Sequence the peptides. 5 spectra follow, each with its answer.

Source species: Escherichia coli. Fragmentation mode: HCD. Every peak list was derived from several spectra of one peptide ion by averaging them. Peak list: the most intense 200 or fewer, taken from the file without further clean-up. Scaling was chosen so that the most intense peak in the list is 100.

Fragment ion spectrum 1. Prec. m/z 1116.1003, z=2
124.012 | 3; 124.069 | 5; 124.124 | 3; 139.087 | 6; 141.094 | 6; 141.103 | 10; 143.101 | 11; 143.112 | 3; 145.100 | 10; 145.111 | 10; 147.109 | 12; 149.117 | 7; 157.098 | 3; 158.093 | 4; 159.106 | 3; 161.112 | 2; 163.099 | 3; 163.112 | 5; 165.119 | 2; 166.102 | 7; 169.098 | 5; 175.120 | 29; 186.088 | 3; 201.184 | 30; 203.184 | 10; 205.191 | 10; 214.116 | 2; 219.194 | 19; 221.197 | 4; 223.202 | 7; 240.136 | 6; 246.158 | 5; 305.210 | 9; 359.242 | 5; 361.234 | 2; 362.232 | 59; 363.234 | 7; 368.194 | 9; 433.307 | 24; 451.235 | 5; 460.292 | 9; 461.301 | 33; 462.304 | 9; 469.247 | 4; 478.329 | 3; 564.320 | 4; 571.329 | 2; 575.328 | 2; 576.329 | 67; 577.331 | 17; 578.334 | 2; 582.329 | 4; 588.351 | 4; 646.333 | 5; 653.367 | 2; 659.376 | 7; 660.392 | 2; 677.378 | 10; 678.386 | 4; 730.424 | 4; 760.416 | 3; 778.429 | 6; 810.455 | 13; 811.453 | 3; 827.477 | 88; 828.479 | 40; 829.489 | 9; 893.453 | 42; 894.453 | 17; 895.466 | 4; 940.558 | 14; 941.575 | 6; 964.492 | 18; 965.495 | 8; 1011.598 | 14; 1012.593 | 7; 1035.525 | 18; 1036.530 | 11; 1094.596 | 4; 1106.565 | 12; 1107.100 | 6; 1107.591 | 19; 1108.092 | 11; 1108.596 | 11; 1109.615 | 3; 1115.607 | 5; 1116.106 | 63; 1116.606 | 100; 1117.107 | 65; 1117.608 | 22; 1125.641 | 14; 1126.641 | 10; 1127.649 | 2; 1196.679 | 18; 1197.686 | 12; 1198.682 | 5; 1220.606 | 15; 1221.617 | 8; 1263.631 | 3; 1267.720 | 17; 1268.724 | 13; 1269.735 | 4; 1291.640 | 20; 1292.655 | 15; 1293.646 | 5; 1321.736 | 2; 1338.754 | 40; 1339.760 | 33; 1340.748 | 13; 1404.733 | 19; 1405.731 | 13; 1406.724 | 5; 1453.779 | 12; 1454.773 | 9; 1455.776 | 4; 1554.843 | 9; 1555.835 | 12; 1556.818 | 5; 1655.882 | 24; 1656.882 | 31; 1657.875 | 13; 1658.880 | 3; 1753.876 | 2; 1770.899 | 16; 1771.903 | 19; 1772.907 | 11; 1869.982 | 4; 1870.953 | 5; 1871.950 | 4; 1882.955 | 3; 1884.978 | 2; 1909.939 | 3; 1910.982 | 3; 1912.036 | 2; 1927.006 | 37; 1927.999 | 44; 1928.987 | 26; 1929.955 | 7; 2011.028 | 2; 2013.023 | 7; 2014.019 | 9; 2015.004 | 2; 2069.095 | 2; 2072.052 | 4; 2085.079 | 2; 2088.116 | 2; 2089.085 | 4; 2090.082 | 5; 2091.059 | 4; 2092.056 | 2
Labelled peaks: y1 +R at 175.120; y2 +A at 246.158; y3 +L at 359.242; y4 +T at 460.292; y5 +Q at 588.351; y6 +A at 659.376; y7 +A at 730.424; y8 +P at 827.477; y9 +I at 940.558; y10 +A at 1011.598; y11 +N at 1125.641; y12 +A at 1196.679; y13 +A at 1267.720; y14 +A at 1338.754; y15 +D at 1453.779; y16 +T at 1554.843; y17 +T at 1655.882; y18 +D at 1770.899; y19 +V at 1869.982; b1 +[+304.2054]-G at 362.232; b2 +V at 461.301; b3 +D at 576.329; b4 +T at 677.378; b5 +T at 778.429; b6 +D at 893.453; b7 +A at 964.492; b8 +A at 1035.525; b9 +A at 1106.565; b10 +N at 1220.606; b11 +A at 1291.640; b12 +I at 1404.733; y1-NH3 at 158.093; y5-NH3 at 571.329; y8-NH3 at 810.455; y14-NH3 at 1321.736; b5-H2O at 760.416; a2 at 433.307; precursor-H2O 2+ at 1107.100; precursor-NH3 2+ at 1107.591; precursor 2+ at 1116.106; int. PA-CO at 141.103; int. PA at 169.098; int. AN at 186.088; int. AAA at 214.116; int. PAA at 240.136; int. PAAQ at 368.194; int. PAAQT at 469.247; int. PAAQTL at 582.329; intact tag at 305.210; b1 isotope at 363.234; b2 isotope at 462.304; b3 isotope at 577.331; b3 2nd isotope at 578.334; b4 isotope at 678.386; y8-NH3 isotope at 811.453; y8 isotope at 828.479; y8 2nd isotope at 829.489; b6 isotope at 894.453; b6 2nd isotope at 895.466; y9 isotope at 941.575; b7 isotope at 965.495; y10 isotope at 1012.593; b8 isotope at 1036.530; precursor-NH3 2+ isotope at 1108.092; precursor-NH3 2+ 2nd isotope at 1108.596; precursor 2+ isotope at 1116.606; precursor 2+ 2nd isotope at 1117.107; precursor 2+ 3rd isotope at 1117.608; y11 isotope at 1126.641; y11 2nd isotope at 1127.649; y12 isotope at 1197.686; y12 2nd isotope at 1198.682; b10 isotope at 1221.617; y13 isotope at 1268.724; y13 2nd isotope at 1269.735; b11 isotope at 1292.655; b11 2nd isotope at 1293.646; y14 isotope at 1339.760; y14 2nd isotope at 1340.748; b12 isotope at 1405.731; b12 2nd isotope at 1406.724; y15 isotope at 1454.773; y15 2nd isotope at 1455.776; y16 isotope at 1555.835; y16 2nd isotope at 1556.818; y17 isotope at 1656.882; y17 2nd isotope at 1657.875; y17 3rd isotope at 1658.880; y18 isotope at 1771.903; y18 2nd isotope at 1772.907
Suggested sequence: [+304.2054]-GVDTTDAAANAIPAAQTLAR (99%)
Calculated mass: 2230.1860 Da | Matched intensity: 78% | Bonds covered: 19 of 19

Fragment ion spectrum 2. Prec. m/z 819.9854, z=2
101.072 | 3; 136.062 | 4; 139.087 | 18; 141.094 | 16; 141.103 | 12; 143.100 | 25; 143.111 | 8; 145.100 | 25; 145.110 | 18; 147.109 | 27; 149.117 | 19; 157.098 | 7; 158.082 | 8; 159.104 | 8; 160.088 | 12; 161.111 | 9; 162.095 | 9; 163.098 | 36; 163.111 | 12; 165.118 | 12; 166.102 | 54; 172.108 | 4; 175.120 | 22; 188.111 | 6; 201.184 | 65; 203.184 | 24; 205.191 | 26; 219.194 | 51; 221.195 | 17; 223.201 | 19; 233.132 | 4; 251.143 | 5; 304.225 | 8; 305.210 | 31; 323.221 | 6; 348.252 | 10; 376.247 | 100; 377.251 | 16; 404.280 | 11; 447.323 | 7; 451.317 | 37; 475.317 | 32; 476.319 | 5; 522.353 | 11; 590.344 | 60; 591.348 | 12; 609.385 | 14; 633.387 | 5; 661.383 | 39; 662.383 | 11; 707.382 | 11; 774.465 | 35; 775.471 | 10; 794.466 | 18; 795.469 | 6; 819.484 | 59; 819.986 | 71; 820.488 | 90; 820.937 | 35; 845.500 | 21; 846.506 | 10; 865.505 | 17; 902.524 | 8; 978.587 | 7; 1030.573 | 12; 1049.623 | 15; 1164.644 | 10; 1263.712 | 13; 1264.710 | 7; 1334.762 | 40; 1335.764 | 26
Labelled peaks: y1 +K[+304.2054] at 451.317; y2 +A at 522.353; y3 +S at 609.385; y5 +GQ at 794.466; y6 +A at 865.505; y7 +L at 978.587; y8 +A at 1049.623; y9 +D at 1164.644; y10 +V at 1263.712; b1 +[+304.2054]-A at 376.247; b2 +V at 475.317; b3 +D at 590.344; b4 +A at 661.383; b5 +L at 774.465; b6 +A at 845.500; b7 +G at 902.524; b8 +Q at 1030.573; a1 at 348.252; a2 at 447.323; a4 at 633.387; precursor 2+ at 819.986; immonium Q at 101.072; intact tag at 305.210; b1 isotope at 377.251; b2 isotope at 476.319; b3 isotope at 591.348; b4 isotope at 662.383; b5 isotope at 775.471; y5 isotope at 795.469; precursor 2+ isotope at 820.488; b6 isotope at 846.506; y10 isotope at 1264.710
Suggested sequence: [+304.2054]-AVDALAGQSAK[+304.2054] (99%)
Calculated mass: 1637.9562 Da | Matched intensity: 49% | Bonds covered: 10 of 10

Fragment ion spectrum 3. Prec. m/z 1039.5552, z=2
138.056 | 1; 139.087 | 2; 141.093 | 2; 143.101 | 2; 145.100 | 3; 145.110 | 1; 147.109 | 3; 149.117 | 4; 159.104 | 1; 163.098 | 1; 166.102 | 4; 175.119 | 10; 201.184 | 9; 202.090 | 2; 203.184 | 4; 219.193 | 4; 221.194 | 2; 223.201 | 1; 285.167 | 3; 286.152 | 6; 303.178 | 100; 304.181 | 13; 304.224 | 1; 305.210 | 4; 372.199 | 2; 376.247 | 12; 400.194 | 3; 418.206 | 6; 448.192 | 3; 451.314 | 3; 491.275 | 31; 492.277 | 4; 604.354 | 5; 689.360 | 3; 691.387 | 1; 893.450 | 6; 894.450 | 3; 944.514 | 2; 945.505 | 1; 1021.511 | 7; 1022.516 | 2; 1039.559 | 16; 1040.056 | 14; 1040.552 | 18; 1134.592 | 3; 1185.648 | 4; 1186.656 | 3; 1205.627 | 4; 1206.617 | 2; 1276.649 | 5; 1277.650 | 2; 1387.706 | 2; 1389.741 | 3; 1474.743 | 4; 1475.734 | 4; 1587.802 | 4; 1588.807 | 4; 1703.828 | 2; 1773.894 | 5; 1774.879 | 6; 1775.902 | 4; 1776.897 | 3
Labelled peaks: y1 +R at 175.119; y2 +Q at 303.178; y3 +N[+0.9840] at 418.206; y6 +GIT at 689.360; y9 +AAI at 944.514; y11 +QI at 1185.648; y13 +SD at 1387.706; y14 +S at 1474.743; y15 +I at 1587.802; b1 +[+304.2054]-A at 376.247; b2 +D at 491.275; b3 +I at 604.354; b4 +S at 691.387; b6 +SD at 893.450; b7 +Q at 1021.511; b8 +I at 1134.592; b9 +A at 1205.627; b10 +A at 1276.649; b11 +I at 1389.741; y2-H2O at 285.167; y2-NH3 at 286.152; y3-H2O at 400.194; precursor 2+ at 1039.559; intact tag at 305.210; y2 isotope at 304.181; b2 isotope at 492.277; b6 isotope at 894.450; y9 isotope at 945.505; b7 isotope at 1022.516; precursor 2+ isotope at 1040.056; precursor 2+ 2nd isotope at 1040.552; y11 isotope at 1186.656; b9 isotope at 1206.617; b10 isotope at 1277.650; y14 isotope at 1475.734; y15 isotope at 1588.807
Suggested sequence: [+304.2054]-ADISSDQIAAIGITN[+0.9840]QR (99%)
Calculated mass: 2077.0958 Da | Matched intensity: 80% | Bonds covered: 13 of 16

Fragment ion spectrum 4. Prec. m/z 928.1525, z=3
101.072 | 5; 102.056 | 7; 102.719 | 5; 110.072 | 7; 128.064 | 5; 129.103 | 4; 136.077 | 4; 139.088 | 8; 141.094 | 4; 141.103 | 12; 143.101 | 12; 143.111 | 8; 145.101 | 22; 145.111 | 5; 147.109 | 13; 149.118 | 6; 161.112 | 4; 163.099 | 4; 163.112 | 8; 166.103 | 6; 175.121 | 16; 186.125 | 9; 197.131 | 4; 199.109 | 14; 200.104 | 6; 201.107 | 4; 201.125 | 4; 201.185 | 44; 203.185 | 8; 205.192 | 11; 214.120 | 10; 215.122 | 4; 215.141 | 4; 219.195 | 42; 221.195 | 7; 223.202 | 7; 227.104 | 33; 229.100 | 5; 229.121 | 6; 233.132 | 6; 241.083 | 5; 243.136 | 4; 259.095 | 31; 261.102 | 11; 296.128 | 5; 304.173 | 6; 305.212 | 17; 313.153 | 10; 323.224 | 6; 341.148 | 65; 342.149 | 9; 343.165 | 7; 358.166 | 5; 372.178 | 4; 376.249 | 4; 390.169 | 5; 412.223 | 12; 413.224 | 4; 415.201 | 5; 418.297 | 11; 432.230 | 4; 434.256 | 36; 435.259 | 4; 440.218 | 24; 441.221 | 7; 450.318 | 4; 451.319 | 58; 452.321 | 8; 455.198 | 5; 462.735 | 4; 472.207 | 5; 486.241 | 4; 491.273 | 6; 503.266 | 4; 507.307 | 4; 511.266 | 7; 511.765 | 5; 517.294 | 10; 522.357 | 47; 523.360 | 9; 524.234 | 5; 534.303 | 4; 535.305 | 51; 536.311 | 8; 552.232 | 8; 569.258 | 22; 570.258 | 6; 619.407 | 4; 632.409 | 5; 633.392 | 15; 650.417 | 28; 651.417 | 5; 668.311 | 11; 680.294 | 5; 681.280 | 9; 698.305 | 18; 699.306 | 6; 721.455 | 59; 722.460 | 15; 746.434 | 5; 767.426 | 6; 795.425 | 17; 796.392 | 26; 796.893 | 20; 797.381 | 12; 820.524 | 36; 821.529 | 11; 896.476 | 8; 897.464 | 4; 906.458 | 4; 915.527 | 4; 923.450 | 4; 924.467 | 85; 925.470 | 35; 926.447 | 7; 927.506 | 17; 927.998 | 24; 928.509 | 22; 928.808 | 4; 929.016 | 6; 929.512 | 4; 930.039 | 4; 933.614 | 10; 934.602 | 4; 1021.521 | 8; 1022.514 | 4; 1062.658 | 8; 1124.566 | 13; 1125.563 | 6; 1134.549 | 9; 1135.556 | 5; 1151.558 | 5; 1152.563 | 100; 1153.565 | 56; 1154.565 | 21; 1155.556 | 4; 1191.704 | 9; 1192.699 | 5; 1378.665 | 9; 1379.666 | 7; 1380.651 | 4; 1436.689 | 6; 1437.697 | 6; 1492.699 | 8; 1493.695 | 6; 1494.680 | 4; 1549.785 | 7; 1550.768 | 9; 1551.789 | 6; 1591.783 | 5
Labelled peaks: y1 +K[+304.2054] at 451.319; y2 +A at 522.357; y3 +Q at 650.417; y4 +A at 721.455; y5 +V at 820.524; y6 +I at 933.614; y7 +E at 1062.658; y8 +E at 1191.704; y11 2+ +ENV at 767.426; b1 +[+304.2054]-E at 434.256; b2 +T at 535.305; b4 +PY at 795.425; b5 +E at 924.467; b6 +P at 1021.521; b7 +M at 1152.563; b9 +PE at 1378.665; b10 +N at 1492.699; b11 +V at 1591.783; y3-H2O at 632.409; y3-NH3 at 633.392; b2-H2O at 517.294; b5-H2O at 906.458; b7-H2O at 1134.549; a2 at 507.307; a5 at 896.476; a7 at 1124.566; int. NV-CO at 186.125; int. TP at 199.109; int. AQ at 200.104; int. PM-CO at 201.107; int. VE-CO at 201.125; int. NV at 214.120; int. EI-CO at 215.141; int. EP at 227.104; int. PM at 229.100; int. VE at 229.121; int. EE-H2O at 241.083; int. EI at 243.136; int. EE at 259.095; int. PEN at 341.148; int. ENV at 343.165; int. VEE at 358.166; int. EEI at 372.178; int. PYE at 390.169; int. PENV at 440.218; int. EPMP at 455.198; int. ENVE at 472.207; int. PENVE at 569.258; int. PMPENV at 668.311; int. PENVEE at 698.305; immonium Q at 101.072; immonium E at 102.056; immonium Y at 136.077; intact tag at 305.212; int. PEN isotope at 342.149; b1 isotope at 435.259; int. PENV isotope at 441.221; y1 isotope at 452.321; y2 isotope at 523.360; b2 isotope at 536.311; int. PENVE isotope at 570.258; y3 isotope at 651.417; int. PENVEE isotope at 699.306; y4 isotope at 722.460; y5 isotope at 821.529; a5 isotope at 897.464; b5 isotope at 925.470; y6 isotope at 934.602; b6 isotope at 1022.514; a7 isotope at 1125.563; b7-H2O isotope at 1135.556; b7 isotope at 1153.565; b7 2nd isotope at 1154.565; b7 3rd isotope at 1155.556; y8 isotope at 1192.699; b9 isotope at 1379.666; b9 2nd isotope at 1380.651; b10 isotope at 1493.695; b10 2nd isotope at 1494.680
Suggested sequence: [+304.2054]-ETPYEPMPENVEEIVAQAK[+304.2054] (99%)
Calculated mass: 2781.4356 Da | Matched intensity: 67% | Bonds covered: 17 of 18

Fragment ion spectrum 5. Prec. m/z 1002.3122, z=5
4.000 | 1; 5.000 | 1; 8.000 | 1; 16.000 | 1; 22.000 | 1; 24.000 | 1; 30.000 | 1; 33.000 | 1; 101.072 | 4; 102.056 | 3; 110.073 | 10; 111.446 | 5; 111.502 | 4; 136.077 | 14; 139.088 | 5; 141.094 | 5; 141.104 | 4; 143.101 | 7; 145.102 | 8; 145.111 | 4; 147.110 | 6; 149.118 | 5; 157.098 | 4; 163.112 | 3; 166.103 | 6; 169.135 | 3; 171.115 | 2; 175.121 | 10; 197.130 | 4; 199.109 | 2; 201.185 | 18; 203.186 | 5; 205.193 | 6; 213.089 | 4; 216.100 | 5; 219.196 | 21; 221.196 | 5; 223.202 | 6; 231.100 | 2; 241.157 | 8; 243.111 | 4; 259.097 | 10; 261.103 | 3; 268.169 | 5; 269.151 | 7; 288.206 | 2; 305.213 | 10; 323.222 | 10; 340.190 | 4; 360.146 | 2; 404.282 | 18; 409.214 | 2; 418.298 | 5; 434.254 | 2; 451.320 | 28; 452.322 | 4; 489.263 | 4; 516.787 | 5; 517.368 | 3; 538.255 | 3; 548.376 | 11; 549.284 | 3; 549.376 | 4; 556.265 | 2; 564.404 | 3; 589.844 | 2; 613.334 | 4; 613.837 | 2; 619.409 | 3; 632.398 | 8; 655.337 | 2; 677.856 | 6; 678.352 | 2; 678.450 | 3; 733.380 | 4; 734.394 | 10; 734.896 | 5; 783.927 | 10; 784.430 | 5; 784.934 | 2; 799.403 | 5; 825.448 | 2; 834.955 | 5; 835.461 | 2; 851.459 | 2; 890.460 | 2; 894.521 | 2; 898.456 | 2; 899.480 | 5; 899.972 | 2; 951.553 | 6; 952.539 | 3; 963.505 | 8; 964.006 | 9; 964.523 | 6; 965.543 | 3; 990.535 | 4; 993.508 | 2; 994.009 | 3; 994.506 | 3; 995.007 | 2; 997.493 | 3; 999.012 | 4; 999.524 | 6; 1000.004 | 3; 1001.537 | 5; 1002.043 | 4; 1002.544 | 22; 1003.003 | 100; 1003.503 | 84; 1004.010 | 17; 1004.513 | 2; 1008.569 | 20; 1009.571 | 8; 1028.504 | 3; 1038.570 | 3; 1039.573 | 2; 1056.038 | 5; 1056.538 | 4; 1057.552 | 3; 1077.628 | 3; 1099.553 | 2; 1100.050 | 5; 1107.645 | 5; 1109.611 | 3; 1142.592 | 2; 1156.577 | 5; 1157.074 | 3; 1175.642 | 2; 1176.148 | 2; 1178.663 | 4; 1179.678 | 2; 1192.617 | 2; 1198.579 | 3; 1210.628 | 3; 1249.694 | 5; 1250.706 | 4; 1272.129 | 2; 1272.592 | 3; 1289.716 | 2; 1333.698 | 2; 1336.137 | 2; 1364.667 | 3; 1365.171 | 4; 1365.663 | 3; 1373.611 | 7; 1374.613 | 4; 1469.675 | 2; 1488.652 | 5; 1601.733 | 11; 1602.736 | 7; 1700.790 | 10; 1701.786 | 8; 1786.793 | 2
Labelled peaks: y1 +K[+304.2054] at 451.320; y2 +L at 564.404; y3 +N at 678.450; y5 +TD at 894.521; y6 +G at 951.553; y7 +G at 1008.569; y8 +V at 1107.645; y9 +A at 1178.663; y9 2+ at 589.844; y10 +A at 1249.694; b1 +[+304.2054]-E at 434.254; b2 +D at 549.284; b5 2+ +K[+304.2054]ED at 613.334; b6 2+ +E at 677.856; b7 2+ +I at 734.394; b8 2+ +V at 783.927; b11 2+ +TEE at 963.505; b12 2+ +A at 999.012; b13 2+ +N at 1056.038; b14 2+ +S at 1099.553; b15 2+ +N at 1156.577; b18 2+ +TEE at 1336.137; b19 2+ +G at 1364.667; y7-H2O at 990.535; b9-H2O 2+ at 825.448; b10-NH3 2+ at 890.460; b16-NH3 2+ at 1198.579; b21-NH3 2+ at 1469.675; int. GGT at 216.100; int. TEE at 360.146; immonium Q at 101.072; immonium E at 102.056; immonium Y at 136.077; intact tag at 305.213; y1 isotope at 452.322; b5 2+ isotope at 613.837; b6 2+ isotope at 678.352; b7 2+ isotope at 734.896; b8 2+ isotope at 784.430; b8 2+ 2nd isotope at 784.934; b11 2+ isotope at 964.006; b11 2+ 2nd isotope at 964.523; b12 2+ isotope at 999.524; y7 isotope at 1009.571; b13 2+ isotope at 1056.538; b15 2+ isotope at 1157.074; y9 isotope at 1179.678; y10 isotope at 1250.706; b19 2+ isotope at 1365.171; b19 2+ 2nd isotope at 1365.663
Suggested sequence: [+304.2054]-EDK[+304.2054]EDEIVTEEANSNTEEGLNQLATNYIAAVGGTDNLK[+304.2054] (99%)
Calculated mass: 5006.5248 Da | Matched intensity: 28% | Bonds covered: 22 of 37